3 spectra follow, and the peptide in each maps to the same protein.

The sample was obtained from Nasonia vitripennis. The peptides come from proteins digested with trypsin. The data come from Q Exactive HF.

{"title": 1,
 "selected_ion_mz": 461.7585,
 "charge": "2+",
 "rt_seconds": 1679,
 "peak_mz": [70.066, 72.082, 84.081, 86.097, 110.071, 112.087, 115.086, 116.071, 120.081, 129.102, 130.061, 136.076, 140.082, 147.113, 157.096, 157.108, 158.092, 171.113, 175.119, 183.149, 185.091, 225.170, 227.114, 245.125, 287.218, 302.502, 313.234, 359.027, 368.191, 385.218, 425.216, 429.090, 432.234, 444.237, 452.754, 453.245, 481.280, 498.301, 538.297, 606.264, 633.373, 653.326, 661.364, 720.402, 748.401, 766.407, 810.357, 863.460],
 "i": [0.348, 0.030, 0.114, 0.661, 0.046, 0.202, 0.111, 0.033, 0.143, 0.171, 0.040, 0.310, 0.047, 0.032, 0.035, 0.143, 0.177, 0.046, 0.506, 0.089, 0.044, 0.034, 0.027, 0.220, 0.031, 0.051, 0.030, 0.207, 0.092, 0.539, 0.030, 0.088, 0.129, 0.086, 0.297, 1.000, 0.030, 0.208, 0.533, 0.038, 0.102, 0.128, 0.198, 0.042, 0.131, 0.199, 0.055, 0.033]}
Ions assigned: 86.10 [immonium L/I]; 112.09 [immonium R-NH3]; 136.08 [immonium Y]; 157.11 [y1-H2O]; 158.09 [y1-NH3]; 175.12 [y1]; 245.13 [y2-NH3]; 368.19 [b3-NH3]; 385.22 [b3]; 425.22 [y3]; 452.75 [precursor-H2O^2+]; 453.25 [precursor-NH3^2+]; 481.28 [b4-NH3]; 498.30 [b4]; 538.30 [y4]; 633.37 [a5]; 653.33 [y5]; 661.36 [b5]; 720.40 [a6]; 748.40 [b6]; 766.41 [y6]
Likeliest peptide: RLDLYSR 0.99

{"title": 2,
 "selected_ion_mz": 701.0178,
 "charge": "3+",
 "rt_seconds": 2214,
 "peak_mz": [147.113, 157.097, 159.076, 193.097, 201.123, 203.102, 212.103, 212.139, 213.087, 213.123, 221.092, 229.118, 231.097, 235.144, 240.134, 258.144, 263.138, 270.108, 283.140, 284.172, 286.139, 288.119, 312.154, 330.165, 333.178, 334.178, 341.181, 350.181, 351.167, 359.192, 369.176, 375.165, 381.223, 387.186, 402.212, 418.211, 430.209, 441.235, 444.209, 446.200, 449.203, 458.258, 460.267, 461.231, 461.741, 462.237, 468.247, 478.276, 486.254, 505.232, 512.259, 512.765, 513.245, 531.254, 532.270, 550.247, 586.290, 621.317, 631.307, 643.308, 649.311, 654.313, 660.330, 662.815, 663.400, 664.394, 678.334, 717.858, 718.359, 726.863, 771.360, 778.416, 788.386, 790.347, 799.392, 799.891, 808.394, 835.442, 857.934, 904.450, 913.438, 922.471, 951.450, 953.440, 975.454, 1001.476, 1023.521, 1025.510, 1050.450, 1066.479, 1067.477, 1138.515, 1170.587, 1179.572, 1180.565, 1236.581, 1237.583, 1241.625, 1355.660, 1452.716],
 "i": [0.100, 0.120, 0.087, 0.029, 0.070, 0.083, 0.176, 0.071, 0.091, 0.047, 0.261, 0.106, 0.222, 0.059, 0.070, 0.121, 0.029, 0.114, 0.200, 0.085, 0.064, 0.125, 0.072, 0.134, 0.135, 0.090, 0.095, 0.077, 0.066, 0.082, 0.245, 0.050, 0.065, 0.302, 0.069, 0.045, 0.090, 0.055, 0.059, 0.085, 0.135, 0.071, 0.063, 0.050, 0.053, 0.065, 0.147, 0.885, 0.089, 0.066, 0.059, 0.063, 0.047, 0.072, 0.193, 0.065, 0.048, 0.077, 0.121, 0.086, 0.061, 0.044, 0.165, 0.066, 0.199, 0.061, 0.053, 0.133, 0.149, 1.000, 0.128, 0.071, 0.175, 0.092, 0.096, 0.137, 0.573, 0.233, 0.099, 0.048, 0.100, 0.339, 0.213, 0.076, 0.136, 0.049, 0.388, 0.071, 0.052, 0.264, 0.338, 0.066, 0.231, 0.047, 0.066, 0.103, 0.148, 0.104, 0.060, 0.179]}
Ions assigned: 147.11 [y1]; 157.10 [b2]; 159.08 [int. GT]; 201.12 [int. EV-CO]; 203.10 [int. TE-CO]; 212.10 [int. PN]; 213.09 [int. TE-H2O]; 229.12 [int. EV]; 231.10 [int. TE]; 235.14 [int. VY-CO]; 240.13 [b3-H2O]; 258.14 [b3]; 263.14 [int. VY]; 270.11 [int. GTE-H2O]; 283.14 [int. PNA]; 284.17 [y2]; 288.12 [int. GTE]; 312.15 [int. TEV-H2O]; 330.17 [int. TEV]; 359.19 [a4]; 369.18 [b4-H2O]; 375.17 [int. YPN]; 381.22 [y3]; 387.19 [b4]; 430.21 [int. PNAF]; 446.20 [int. YPNA]; 458.26 [a5]; 460.27 [y4-H2O]; 461.74 [y9^2+]; 468.25 [b5-H2O]; 478.28 [y4]; 486.25 [b5]; 512.26 [y10^2+]; 512.77 [y10^2+ isotope]; 531.25 [int. PNAFT]; 621.32 [y12^2+]; 631.31 [b6-H2O]; 649.31 [b6]; 663.40 [y6]; 678.33 [y13^2+]; 717.86 [y14-H2O^2+]; 718.36 [y14-NH3^2+]; 726.86 [y14^2+]; 778.42 [y7]; 799.39 [y15-H2O^2+]; 799.89 [y15-NH3^2+]; 808.39 [y15^2+]; 835.44 [y8]; 857.93 [y16^2+]; 904.45 [y9-H2O]; 913.44 [b9-H2O]; 922.47 [y9]; 1001.48 [y19^2+]; 1023.52 [y10]; 1170.59 [y11]; 1179.57 [b11]; 1241.63 [y12]; 1355.66 [y13]; 1452.72 [y14]
Likeliest peptide: VGTEVYPNAFTSGDGKPPHK 0.99
Further peaks fit a co-eluting peptide: YGLDYQQAQGEK (2+), giving 221.09 [b2]; 333.18 [y3]; 334.18 [b3]; 449.20 [b4]; 461.23 [y4]; 532.27 [y5]; 660.33 [y6]; 788.39 [y7]; 951.45 [y8]; 1066.48 [y9]; 1067.48 [b9]; 1236.58 [y11]

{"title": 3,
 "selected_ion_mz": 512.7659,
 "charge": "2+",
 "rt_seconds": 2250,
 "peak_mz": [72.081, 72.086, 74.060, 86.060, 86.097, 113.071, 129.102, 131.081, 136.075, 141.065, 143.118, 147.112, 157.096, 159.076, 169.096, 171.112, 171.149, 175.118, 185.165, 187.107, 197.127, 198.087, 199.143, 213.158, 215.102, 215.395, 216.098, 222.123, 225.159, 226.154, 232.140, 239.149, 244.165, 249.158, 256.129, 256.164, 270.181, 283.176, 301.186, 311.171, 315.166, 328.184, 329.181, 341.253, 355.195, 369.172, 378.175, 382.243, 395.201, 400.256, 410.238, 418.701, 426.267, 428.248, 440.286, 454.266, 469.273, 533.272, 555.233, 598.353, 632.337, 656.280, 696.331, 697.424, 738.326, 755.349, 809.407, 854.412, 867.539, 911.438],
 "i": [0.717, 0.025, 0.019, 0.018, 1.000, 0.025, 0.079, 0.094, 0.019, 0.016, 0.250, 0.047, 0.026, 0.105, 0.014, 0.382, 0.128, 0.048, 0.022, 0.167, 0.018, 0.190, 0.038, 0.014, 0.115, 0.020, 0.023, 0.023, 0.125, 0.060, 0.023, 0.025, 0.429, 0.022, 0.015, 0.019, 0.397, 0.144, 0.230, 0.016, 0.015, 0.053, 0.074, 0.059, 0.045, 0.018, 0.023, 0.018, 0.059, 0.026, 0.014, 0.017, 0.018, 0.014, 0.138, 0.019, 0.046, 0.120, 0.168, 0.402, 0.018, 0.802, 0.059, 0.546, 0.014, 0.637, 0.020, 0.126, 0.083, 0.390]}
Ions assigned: 72.08 [immonium V]; 74.06 [immonium T]; 86.10 [immonium L/I]; 129.10 [int. GV-CO]; 136.08 [immonium Y]; 143.12 [a2]; 157.10 [int. GV]; 171.11 [b2]; 171.15 [int. VV-CO]; 175.12 [y1]; 199.14 [int. VV]; 232.14 [y2]; 256.16 [int. GVV]; 270.18 [b3]; 369.17 [y6-H2O^2+]; 378.18 [y6^2+]; 395.20 [y3]; 555.23 [y4]; 656.28 [y5]; 738.33 [y6-NH3]; 755.35 [y6]; 854.41 [y7]; 911.44 [y8]
Likeliest peptide: IGVVTC[Carbamidomethyl]YGR 0.99
Further peaks fit a co-eluting peptide: GTGIVSAPVPK (2+), giving 147.11 [y1]; 159.08 [b2]; 216.10 [b3]; 244.17 [y2]; 329.18 [b4]; 428.25 [b5]; 440.29 [y4]; 598.35 [y6]; 697.42 [y7]

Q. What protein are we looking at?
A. Beta-ureidopropionase (100113520, A0A7M7G525).

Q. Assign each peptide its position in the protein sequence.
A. IGVVTCYGR (222-230), VGTEVYPNAFTSGDGKPPHK (283-302), RLDLYSR (355-361).

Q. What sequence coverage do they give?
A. 36 of 378 residues, which is 10%.